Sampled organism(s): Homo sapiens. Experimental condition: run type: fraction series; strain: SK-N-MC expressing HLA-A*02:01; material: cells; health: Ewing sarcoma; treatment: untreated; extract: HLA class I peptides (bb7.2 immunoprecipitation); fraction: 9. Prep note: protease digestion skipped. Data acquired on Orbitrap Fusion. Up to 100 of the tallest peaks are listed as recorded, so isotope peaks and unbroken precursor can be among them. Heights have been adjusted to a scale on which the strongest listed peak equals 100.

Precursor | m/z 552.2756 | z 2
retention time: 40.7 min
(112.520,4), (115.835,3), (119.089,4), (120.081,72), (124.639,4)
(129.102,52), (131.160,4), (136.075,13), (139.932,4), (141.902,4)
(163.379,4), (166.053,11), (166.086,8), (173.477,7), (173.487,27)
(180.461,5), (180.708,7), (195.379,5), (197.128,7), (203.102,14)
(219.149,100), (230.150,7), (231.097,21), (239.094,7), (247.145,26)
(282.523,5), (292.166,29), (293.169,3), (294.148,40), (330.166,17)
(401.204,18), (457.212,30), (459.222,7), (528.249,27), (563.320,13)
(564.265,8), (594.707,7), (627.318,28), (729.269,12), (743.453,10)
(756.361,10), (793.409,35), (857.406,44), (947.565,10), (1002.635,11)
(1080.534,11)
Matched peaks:
ion	m/z
y1	166.053
y2	294.148
y3	457.212
y4	528.249
y5	627.318
y6	756.361
y7	857.406
b2	247.145
y2-CH4SO	230.150
y5-CH4SO	563.320
y7-CH4SO	793.409
b4-H2O	459.222
a2	219.149
TE-CO internal	203.102
TE internal	231.097
YK internal	292.166
VTE internal	330.166
TEVA internal	401.204
immonium F	120.081
immonium Y	136.075
YK internal iso1	293.169
Peptide call: FVTEVAYKM[+15.9949] (99%)
Theoretical neutral mass: 1102.5369 Da; Bond coverage: 7 of 8; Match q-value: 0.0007; Protein: Dihydroxyacetone phosphate acyltransferase (GNPAT, O15228); Taxon: Homo sapiens; Neutral mass: 1102.537 Da